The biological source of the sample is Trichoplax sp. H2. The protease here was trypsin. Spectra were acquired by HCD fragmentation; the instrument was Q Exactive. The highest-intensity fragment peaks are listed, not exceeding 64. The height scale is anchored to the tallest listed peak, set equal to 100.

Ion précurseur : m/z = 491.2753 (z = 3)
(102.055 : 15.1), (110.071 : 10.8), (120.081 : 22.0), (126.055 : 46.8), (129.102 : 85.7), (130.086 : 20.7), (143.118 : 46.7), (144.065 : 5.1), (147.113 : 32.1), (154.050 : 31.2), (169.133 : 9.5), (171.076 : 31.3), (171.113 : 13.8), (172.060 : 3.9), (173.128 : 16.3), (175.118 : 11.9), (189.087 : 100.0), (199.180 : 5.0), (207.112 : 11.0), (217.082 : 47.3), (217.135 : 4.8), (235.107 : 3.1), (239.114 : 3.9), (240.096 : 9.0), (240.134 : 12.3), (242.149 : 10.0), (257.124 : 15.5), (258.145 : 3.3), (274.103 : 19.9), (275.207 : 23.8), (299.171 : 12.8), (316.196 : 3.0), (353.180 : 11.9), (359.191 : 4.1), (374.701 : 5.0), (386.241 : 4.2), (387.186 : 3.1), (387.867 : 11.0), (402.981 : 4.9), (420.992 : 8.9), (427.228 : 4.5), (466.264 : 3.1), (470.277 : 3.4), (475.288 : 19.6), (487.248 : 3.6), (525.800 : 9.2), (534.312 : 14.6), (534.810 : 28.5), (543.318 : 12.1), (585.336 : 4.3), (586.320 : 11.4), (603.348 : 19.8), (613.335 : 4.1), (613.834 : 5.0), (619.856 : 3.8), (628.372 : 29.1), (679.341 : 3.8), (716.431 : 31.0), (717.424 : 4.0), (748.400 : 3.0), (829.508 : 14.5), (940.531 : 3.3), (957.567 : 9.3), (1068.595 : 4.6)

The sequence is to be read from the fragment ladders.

Given a precursor m/z of 491.2753 and a charge of 3+, the neutral mass equals 1470.804 Da.

Start at 19.018 (water plus a proton) and follow the y series from the C-terminus:
y1 147.113: +128.095 = K
y2 275.207: +128.094 = K
y4 475.288: +200.081 = a gap that fits A + E (order open)
y5 603.348: +128.060 = Q
y6 716.431: +113.083 = L/I
y7 829.508: +113.077 = L/I
y8 957.567: +128.059 = Q
MH+ - last y ion: 514.24 = a stretch that the mass alone does not identify

b series, N-terminal end first, starting from the mass of a proton (1.007):
b2 217.082: +216.075 = a gap that fits D + T, or E + S (order open)
b3 274.103: +57.021 = G
b4 387.186: +113.083 = L/I

b 387.186 plus y 957.567 differs from the neutral mass plus two protons by 128.07 = Q

These singly charged ions give only part of the sequence: [216.075]GLQQLLQ[200.081]KK. I and L are not distinguished.

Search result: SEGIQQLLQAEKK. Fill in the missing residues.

216.075: SE, 216.075 by calculation
200.081: AE, 200.080 by calculation
Peptide mass: 1470.804 Da (calculated).

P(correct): 0.99
Fragment matches: 189.087 (a2) | 129.102 (y1-H2O) | 217.082 (b2) | 143.118 (int GI-CO) | 147.113 (y1) | 716.431 (y6) | 628.372 (y11++) | 534.810 (y9-NH3++) | 275.207 (y2) | 130.086 (y1-NH3) | 274.103 (b3) | 603.348 (y5) | 475.288 (y4) | 257.124 (int QQ) | 102.055 (immonium E) | 534.312 (y9-H2O++) | 829.508 (y7) | 171.113 (int GI) | 299.171 (int GIQ) | 240.134 (int EK-H2O) | 543.318 (y9++) | 586.320 (y5-NH3) | 242.149 (int IQ) | 957.567 (y8) | 1068.595 (y9-NH3) | 427.228 (int GIQQ) | 585.336 (y5-H2O) | 386.241 (y3-H2O) | 359.191 (a4) | 619.856 (y11-NH3++) | 258.145 (int EK) | 387.186 (b4)